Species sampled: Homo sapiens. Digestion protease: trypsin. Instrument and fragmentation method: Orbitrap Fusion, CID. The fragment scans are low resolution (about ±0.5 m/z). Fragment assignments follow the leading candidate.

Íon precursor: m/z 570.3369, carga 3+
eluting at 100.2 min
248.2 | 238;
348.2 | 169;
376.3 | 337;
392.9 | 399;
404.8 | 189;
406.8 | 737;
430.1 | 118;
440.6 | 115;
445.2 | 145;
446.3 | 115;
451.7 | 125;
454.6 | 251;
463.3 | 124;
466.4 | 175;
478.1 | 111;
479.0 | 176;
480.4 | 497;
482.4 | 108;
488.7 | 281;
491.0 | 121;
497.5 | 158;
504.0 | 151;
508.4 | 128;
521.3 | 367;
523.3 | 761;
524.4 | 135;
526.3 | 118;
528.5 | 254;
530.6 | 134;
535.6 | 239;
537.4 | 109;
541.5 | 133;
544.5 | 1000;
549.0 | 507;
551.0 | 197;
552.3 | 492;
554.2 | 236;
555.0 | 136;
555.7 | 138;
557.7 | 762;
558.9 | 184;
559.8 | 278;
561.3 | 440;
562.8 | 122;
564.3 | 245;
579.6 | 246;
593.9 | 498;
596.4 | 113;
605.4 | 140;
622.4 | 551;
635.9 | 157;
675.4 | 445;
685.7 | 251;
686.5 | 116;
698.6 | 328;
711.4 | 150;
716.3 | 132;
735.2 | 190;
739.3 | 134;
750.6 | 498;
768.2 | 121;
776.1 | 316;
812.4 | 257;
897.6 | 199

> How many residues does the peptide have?
The peptide has 10 residues.

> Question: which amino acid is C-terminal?
Lysine, i.e. K.

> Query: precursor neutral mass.
It comes to 1707.989 Da, via (m/z − 1.00728) × 3.

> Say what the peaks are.
b7²⁺: 544.5
y2: 523.3
b5²⁺: 406.8
y3: 622.4
b8²⁺: 593.9
y4: 750.6
b6²⁺: 480.4
b4: 675.4
y1: 376.3
b5: 812.4
y5: 897.6
y2 13C: 524.4

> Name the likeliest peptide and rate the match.
[TMT6plex]-GLQFHFQVFK[TMT6plex]
P(correct): 99%

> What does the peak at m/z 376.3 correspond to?
For m/z 376.3, the assignment is y1: the last residue (K), charge 1+.

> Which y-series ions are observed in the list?
y1, y2, y3, y4 and y5.